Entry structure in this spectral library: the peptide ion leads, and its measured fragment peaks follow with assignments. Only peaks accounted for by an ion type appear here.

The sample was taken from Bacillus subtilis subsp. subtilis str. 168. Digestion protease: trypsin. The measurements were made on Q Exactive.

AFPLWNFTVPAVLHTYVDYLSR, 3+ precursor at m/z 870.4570
pic 110.072 / 10 "immonium H"
pic 120.081 / 19 "immonium F"
pic 141.103 / 3 "int. PA-CO"
pic 159.092 / 24 "immonium W"
pic 169.097 / 6 "int. PA"
pic 175.119 / 4 "y1"
pic 183.149 / 43 "int. PL-CO"
pic 191.118 / 16 "a2"
pic 211.144 / 28 "int. PL"
pic 219.113 / 10 "b2"
pic 234.124 / 4 "int. NF-CO"
pic 245.128 / 2 "y2-NH3"
pic 262.119 / 8 "int. NF"
pic 268.166 / 11 "int. VPA"
pic 300.171 / 3 "int. LW"
pic 301.130 / 10 "int. WN"
pic 316.166 / 14 "b3"
pic 345.156 / 13 "int. NFT-H2O"
pic 363.165 / 4 "int. NFT"
pic 381.249 / 3 "int. PAVL"
pic 397.224 / 10 "int. PLW"
pic 429.251 / 3 "b4"
pic 448.198 / 3 "int. WNF"
pic 511.266 / 6 "int. PLWN"
pic 518.308 / 2 "int. PAVLH"
pic 538.299 / 16 "y4"
pic 615.327 / 2 "b5"
pic 653.329 / 3 "y5"
pic 658.337 / 4 "int. PLWNF"
pic 752.394 / 4 "y6"
pic 758.398 / 6 "y13-H2O++"
pic 915.459 / 12 "y7"
pic 1016.506 / 21 "y8"
pic 1135.549 / 5 "y9-H2O"
pic 1153.565 / 28 "y9"
pic 1266.651 / 17 "y10"
pic 1365.718 / 2 "y11"
pic 1436.767 / 2 "y12"
pic 1533.808 / 100 "y13"
pic 1632.868 / 8 "y14"
pic 1715.910 / 3 "y15-H2O"
pic 1733.922 / 8 "y15"
pic 1881.001 / 9 "y16"
pic 1995.037 / 10 "y17"
pic 2164.096 / 3 "y18-NH3"
pic 2181.126 / 6 "y18"
Reliability: 0.99